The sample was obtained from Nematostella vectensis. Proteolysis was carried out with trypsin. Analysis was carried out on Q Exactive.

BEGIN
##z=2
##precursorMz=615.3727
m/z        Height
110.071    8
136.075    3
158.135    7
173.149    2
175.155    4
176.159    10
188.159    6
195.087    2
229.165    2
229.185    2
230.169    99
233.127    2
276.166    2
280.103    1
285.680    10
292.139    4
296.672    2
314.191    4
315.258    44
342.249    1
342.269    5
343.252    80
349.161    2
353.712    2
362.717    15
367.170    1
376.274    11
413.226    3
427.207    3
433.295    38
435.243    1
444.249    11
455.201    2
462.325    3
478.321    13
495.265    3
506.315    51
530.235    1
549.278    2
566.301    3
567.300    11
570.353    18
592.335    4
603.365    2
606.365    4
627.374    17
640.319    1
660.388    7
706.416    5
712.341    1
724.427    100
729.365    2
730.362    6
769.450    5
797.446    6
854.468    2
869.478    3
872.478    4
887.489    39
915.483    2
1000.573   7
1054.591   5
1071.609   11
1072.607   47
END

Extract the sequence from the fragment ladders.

For the precursor at m/z 615.3727 in charge state 2+, the neutral mass is 1228.731 Da.

y ions: C-terminus first, starting mass water plus a proton (19.018):
y1 376.274: +357.256 = K(+229.16)
y2 433.295: +57.021 = G
y3 570.353: +137.058 = H
y4 627.374: +57.021 = G
y5 724.427: +97.053 = P
y6 887.489: +163.062 = Y
Step from the last y ion to MH+: 342.25 = L/I with the terminal +229.16

From a start of one proton (1.007), the b ions read from the N-terminal end:
b1 343.252: +342.245 = L/I with the terminal +229.16
b2 506.315: +163.063 = Y
b3 603.365: +97.050 = P
b4 660.388: +57.023 = G
b5 797.446: +137.058 = H
b6 854.468: +57.022 = G
(MH+ - H2O) less the final b ion: 357.26 = K(+229.16)

Match: [+229.1629]-IYPGHGK[+229.1629], calculated mass 1228.733 Da. The mass differences alone cannot distinguish L from I.

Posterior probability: 99%
Ions assigned: 110.071 is Imm-H | 136.075 is Imm-Y | 195.087 is int(GH) | 230.169 is tag ion | 292.139 is int(PGH) | 314.191 is y4++ | 315.258 is a1 | 343.252 is b1 | 349.161 is int(PGHG) | 362.717 is y5++ | 376.274 is y1 | 433.295 is y2 | 444.249 is y6++ | 455.201 is int(YPGH) | 478.321 is a2 | 506.315 is b2 | 570.353 is y3 | 603.365 is b3 | 606.365 is precursor-H2O++ | 627.374 is y4 | 660.388 is b4 | 724.427 is y5 | 769.450 is a5 | 797.446 is b5 | 854.468 is b6 | 887.489 is y6